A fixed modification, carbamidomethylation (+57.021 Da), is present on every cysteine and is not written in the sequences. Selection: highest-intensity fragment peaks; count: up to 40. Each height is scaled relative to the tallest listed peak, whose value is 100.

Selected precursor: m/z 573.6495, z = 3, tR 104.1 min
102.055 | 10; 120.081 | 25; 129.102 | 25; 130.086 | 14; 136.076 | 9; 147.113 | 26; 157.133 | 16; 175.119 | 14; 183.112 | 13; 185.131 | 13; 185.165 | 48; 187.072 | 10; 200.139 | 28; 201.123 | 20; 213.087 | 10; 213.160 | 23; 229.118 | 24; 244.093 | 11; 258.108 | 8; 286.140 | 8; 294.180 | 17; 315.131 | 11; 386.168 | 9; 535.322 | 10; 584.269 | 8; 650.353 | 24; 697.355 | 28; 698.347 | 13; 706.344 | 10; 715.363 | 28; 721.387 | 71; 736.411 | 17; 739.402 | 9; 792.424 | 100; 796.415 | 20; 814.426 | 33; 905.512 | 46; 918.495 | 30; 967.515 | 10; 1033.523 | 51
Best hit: LVGTGETGVIAADQIFK - 0.99
PTMs: none | Calculated monoisotopic mass: 1717.9251 Da | Precursor error: +0.9 ppm | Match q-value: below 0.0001
What each peak is:
- imm(E), 102.055
- imm(F), 120.081
- y1-H2O, 129.102
- y1-NH3, 130.086
- y1, 147.113
- a2, 185.165
- internal GE, 187.072
- b2, 213.160
- internal DQ, 244.093
- internal AAD, 258.108
- y2, 294.180
- internal ADQ, 315.131
- internal AADQ, 386.168
- y4, 535.322
- y5, 650.353
- b8-H2O, 697.355
- b8, 715.363
- y6, 721.387
- y7, 792.424
- b9-H2O, 796.415
- b9, 814.426
- y8, 905.512

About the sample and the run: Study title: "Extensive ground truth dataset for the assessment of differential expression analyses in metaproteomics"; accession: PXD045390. Proteins were proteolysed with trypsin. Instrument used: Orbitrap Exploris 480. Fragmentation used: HCD.